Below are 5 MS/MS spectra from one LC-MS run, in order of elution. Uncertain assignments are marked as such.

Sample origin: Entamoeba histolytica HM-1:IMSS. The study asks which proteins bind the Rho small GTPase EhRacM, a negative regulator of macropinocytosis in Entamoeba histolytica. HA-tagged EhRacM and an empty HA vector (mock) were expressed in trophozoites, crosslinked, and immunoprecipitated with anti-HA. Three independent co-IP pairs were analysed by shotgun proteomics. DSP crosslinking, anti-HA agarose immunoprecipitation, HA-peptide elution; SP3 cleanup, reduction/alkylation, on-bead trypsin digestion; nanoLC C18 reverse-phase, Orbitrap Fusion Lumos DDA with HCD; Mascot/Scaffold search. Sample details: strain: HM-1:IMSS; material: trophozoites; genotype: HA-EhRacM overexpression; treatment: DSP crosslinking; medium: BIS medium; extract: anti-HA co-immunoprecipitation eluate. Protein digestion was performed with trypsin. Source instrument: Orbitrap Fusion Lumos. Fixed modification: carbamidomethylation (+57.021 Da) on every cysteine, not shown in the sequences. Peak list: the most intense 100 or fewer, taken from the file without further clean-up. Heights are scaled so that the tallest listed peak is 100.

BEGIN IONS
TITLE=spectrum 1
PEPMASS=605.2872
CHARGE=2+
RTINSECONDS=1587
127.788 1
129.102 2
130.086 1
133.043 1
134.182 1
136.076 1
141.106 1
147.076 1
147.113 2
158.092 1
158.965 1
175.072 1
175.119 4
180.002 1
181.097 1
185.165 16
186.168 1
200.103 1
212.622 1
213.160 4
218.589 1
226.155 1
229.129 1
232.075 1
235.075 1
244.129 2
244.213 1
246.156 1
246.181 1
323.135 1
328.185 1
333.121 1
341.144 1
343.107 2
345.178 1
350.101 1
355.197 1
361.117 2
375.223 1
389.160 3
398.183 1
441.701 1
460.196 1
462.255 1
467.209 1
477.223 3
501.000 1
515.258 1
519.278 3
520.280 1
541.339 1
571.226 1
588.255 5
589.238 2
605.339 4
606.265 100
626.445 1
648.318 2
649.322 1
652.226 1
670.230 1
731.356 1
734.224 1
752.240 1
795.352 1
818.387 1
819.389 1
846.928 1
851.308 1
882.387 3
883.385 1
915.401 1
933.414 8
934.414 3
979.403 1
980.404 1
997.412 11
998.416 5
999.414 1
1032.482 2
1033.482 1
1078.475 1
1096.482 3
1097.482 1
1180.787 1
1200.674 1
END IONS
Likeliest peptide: IVDSM(ox)EGSEVK (99%)
Bonds covered: 10 of 10
From protein: phosphatidylinositol 3-kinase (EHI_006130, C4M2P7)
Fragment matches: {"129.102": "y1-H2O", "130.086": "y1-NH3", "147.113": "y1", "185.165": "a2", "186.168": "a2 isotope", "213.160": "b2", "235.075": "int(SM(ox))", "246.181": "y2", "328.185": "b3", "350.101": "int(DSM(ox))", "375.223": "y3", "398.183": "y7 2+", "441.701": "y8 2+", "462.255": "y4", "519.278": "y5", "520.280": "y5 isotope", "648.318": "y6", "649.322": "y6 isotope", "731.356": "y7-CH4SO", "795.352": "y7", "818.387": "y8-CH4SO", "819.389": "y8-CH4SO isotope", "882.387": "y8", "883.385": "y8 isotope", "933.414": "y9-CH4SO", "934.414": "y9-CH4SO isotope", "979.403": "y9-H2O", "980.404": "y9-H2O isotope", "997.412": "y9", "998.416": "y9 isotope", "999.414": "y9 2nd isotope", "1032.482": "y10-CH4SO", "1033.482": "y10-CH4SO isotope", "1078.475": "y10-H2O", "1096.482": "y10", "1097.482": "y10 isotope"}

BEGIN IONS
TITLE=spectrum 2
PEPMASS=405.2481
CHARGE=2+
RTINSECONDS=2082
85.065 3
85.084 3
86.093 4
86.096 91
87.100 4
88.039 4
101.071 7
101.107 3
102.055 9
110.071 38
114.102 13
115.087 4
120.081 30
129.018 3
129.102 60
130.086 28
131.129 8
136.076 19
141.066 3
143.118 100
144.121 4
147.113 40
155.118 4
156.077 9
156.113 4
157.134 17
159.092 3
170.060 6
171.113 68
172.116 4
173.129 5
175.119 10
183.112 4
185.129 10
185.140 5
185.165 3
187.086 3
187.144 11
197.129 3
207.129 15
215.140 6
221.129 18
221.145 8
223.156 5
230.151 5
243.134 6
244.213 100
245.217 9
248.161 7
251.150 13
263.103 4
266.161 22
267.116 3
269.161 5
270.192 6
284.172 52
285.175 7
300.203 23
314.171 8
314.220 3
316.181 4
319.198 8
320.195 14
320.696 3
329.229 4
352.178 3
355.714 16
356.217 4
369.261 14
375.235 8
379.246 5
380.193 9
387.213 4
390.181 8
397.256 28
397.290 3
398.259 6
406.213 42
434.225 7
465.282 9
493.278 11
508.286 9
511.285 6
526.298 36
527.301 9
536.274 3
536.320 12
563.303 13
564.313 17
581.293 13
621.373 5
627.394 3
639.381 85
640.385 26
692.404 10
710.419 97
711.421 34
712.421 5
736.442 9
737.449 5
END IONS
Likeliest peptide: LGIELHK (80%); alternatively IGLELHK (15%)
The sequence fits with Ile and with Leu.
Fragment matches, taking the likeliest candidate: {"86.096": "imm(L/I)", "87.100": "imm(L/I) isotope", "101.107": "imm(K)", "102.055": "imm(E)", "110.071": "imm(H)", "129.102": "y1-H2O", "130.086": "y1-NH3", "143.118": "a2", "144.121": "a2 isotope", "147.113": "y1", "171.113": "b2", "172.116": "b2 isotope", "215.140": "int(IE-CO)", "223.156": "int(LH-CO)", "243.134": "int(IE)", "251.150": "int(LH)", "266.161": "y2-H2O", "284.172": "y2", "285.175": "y2 isotope", "320.195": "y5 2+", "320.696": "y5 2+ isotope", "356.217": "int(IEL)", "379.246": "y3-H2O", "380.193": "int(ELH)", "397.256": "y3", "398.259": "y3 isotope", "493.278": "int(IELH)", "508.286": "y4-H2O", "526.298": "y4", "527.301": "y4 isotope", "621.373": "y5-H2O", "639.381": "y5", "640.385": "y5 isotope"}

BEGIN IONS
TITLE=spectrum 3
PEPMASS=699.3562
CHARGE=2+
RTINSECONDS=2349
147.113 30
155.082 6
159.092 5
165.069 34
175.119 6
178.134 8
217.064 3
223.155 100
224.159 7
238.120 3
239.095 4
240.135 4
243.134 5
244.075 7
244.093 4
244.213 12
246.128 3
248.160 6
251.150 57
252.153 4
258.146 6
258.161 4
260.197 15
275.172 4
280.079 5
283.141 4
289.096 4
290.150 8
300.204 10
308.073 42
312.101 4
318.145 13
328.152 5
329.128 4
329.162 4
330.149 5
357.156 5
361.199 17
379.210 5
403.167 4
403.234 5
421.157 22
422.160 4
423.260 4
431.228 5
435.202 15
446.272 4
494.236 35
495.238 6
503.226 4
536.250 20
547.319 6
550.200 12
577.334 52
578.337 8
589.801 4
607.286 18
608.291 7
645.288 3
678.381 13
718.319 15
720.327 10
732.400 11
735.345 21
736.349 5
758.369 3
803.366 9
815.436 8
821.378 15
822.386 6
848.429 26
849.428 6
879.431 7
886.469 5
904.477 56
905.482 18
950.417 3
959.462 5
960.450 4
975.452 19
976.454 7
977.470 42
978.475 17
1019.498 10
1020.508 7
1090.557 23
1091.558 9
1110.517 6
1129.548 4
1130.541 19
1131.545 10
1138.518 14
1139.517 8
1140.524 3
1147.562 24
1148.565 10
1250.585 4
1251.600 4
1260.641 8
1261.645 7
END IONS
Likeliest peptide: HIQDPETPGYIK (99%)
Bonds covered: 9 of 11
Fragment matches: {"147.113": "y1", "155.082": "int(PG)", "223.155": "a2", "224.159": "a2 isotope", "244.093": "int(QD)", "251.150": "b2", "252.153": "b2 isotope", "260.197": "y2", "318.145": "int(PGY)", "328.152": "int(PET)", "361.199": "b3-H2O", "379.210": "b3", "423.260": "y3", "431.228": "int(PGYI)", "494.236": "b4", "495.238": "b4 isotope", "577.334": "y5", "578.337": "y5 isotope", "645.288": "int(PETPGY)", "678.381": "y6", "720.327": "b6", "803.366": "b7-H2O", "821.378": "b7", "822.386": "b7 isotope", "886.469": "y8-H2O", "904.477": "y8", "905.482": "y8 isotope", "975.452": "b9", "976.454": "b9 isotope", "1019.498": "y9", "1020.508": "y9 isotope", "1110.517": "a10", "1129.548": "y10-H2O", "1130.541": "y10-NH3", "1131.545": "y10-NH3 isotope", "1138.518": "b10", "1139.517": "b10 isotope", "1140.524": "b10 2nd isotope", "1147.562": "y10", "1148.565": "y10 isotope", "1251.600": "b11", "1260.641": "y11", "1261.645": "y11 isotope"}
Apparently also in the isolation window: M(ox)CIEIQATCQK (2+, m/z 699.31): y2 275.172, b2 308.073, b3 421.157, y3 435.202, y4 536.250, b4 550.200, y5 607.286, y6 735.345, y7 848.429, y8 977.470, y9 1090.557, y10 1250.585

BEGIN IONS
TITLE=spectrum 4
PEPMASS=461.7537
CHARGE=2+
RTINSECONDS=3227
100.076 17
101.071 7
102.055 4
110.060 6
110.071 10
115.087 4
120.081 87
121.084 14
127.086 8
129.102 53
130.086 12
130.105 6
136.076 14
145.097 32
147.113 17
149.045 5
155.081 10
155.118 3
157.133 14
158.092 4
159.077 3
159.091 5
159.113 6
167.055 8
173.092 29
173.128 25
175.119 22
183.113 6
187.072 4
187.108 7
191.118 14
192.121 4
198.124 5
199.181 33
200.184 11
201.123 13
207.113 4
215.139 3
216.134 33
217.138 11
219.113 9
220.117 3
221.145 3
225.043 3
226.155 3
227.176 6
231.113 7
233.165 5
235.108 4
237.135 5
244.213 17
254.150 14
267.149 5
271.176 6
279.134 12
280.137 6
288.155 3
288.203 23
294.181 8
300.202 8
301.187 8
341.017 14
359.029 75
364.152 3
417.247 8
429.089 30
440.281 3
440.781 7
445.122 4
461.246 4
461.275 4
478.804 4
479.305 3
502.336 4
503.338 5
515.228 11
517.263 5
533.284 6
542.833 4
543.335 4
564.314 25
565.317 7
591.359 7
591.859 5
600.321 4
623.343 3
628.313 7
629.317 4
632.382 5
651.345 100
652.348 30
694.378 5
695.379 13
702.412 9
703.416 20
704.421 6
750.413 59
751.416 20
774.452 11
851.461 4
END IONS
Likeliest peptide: ATVSFEIR (99%)
Bonds covered: 7 of 7
From protein: Uncharacterized protein (EHI_069560, C4LWP4)
Fragment matches: {"102.055": "imm(E)", "120.081": "imm(F)", "121.084": "imm(F) isotope", "145.097": "a2", "155.081": "b2-H2O", "158.092": "y1-NH3", "173.092": "b2", "175.119": "y1", "254.150": "b3-H2O", "271.176": "y2-NH3", "288.155": "int(TVS)", "288.203": "y2", "364.152": "int(SFE)", "417.247": "y3", "564.314": "y4", "565.317": "y4 isotope", "651.345": "y5", "652.348": "y5 isotope", "750.413": "y6", "751.416": "y6 isotope", "851.461": "y7"}

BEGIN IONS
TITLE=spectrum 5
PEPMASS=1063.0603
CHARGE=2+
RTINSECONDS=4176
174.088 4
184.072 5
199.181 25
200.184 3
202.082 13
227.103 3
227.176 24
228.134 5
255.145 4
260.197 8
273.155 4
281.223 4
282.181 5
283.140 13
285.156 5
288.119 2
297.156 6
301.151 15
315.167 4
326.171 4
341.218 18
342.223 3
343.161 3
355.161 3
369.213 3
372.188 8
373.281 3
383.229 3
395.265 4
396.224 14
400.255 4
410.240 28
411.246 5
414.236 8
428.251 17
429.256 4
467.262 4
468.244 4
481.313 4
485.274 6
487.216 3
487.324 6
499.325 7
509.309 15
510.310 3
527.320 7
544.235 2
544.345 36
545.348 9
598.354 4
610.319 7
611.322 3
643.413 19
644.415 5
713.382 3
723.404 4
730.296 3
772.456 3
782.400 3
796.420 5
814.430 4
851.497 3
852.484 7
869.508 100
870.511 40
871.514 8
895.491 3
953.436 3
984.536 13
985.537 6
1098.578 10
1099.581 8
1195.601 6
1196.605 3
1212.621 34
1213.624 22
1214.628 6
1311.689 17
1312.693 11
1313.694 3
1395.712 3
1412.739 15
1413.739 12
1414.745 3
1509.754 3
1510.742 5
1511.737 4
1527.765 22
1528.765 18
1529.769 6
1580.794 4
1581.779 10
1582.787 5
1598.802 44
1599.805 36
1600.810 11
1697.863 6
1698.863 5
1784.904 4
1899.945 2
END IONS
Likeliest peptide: LINSVADTVNNDPEVGNLLK (99%)
Bonds covered: 17 of 19
Fragment matches: {"174.088": "int(NS-CO)", "184.072": "int(NS-H2O)", "199.181": "a2", "200.184": "a2 isotope", "202.082": "int(NS)", "227.103": "int(PE)", "227.176": "b2", "228.134": "int(IN)", "260.197": "y2", "283.140": "int(NSV-H2O)", "285.156": "int(GNL)", "288.119": "int(ADT)", "297.156": "int(INS-H2O)", "301.151": "int(NSV)", "315.167": "int(INS)", "326.171": "int(PEV)", "341.218": "b3", "342.223": "b3 isotope", "372.188": "int(NSVA)", "373.281": "y3", "400.255": "a4", "410.240": "b4-H2O", "411.246": "b4-H2O isotope", "414.236": "int(INSV)", "428.251": "b4", "429.256": "b4 isotope", "487.324": "y4", "499.325": "a5", "509.309": "b5-H2O", "510.310": "b5-H2O isotope", "527.320": "b5", "544.345": "y5", "545.348": "y5 isotope", "598.354": "b6", "610.319": "int(PEVGNL)", "611.322": "int(PEVGNL) isotope", "643.413": "y6", "644.415": "y6 isotope", "713.382": "b7", "772.456": "y7", "796.420": "b8-H2O", "814.430": "b8", "851.497": "y8-H2O", "852.484": "y8-NH3", "869.508": "y8", "870.511": "y8 isotope", "871.514": "y8 2nd isotope", "895.491": "b9-H2O", "984.536": "y9", "985.537": "y9 isotope", "1098.578": "y10", "1099.581": "y10 isotope", "1195.601": "y11-NH3", "1196.605": "y11-NH3 isotope", "1212.621": "y11", "1213.624": "y11 isotope", "1214.628": "y11 2nd isotope", "1311.689": "y12", "1312.693": "y12 isotope", "1313.694": "y12 2nd isotope", "1395.712": "y13-NH3", "1412.739": "y13", "1413.739": "y13 isotope", "1414.745": "y13 2nd isotope", "1509.754": "y14-H2O", "1510.742": "y14-NH3", "1511.737": "y14-NH3 isotope", "1527.765": "y14", "1528.765": "y14 isotope", "1529.769": "y14 2nd isotope", "1580.794": "y15-H2O", "1581.779": "b15", "1582.787": "b15 isotope", "1598.802": "y15", "1599.805": "y15 isotope", "1600.810": "y15 2nd isotope", "1697.863": "y16", "1698.863": "y16 isotope", "1784.904": "y17"}